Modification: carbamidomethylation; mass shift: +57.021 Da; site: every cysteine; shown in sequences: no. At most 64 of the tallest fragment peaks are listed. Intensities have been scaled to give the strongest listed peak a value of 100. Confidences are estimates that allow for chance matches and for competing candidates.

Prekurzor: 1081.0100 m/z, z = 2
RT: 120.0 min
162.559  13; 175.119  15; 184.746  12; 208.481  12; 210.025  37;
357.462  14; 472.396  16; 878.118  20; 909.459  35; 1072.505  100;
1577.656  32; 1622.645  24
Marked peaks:
ion	m/z
y1	175.119
y8	909.459
y9	1072.505
Call: KLTNQMDEEYGCLGSLFR - uncertain, 60% or another sequence or form - uncertain, 40%

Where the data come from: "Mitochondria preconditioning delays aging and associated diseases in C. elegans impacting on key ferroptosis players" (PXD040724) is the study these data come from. The sample analysed here came from Caenorhabditis elegans. Sample details: material: whole worms; extract: tryptic digest of worm lysate. Proteins were subjected to digestion with trypsin. Source instrument: Q Exactive.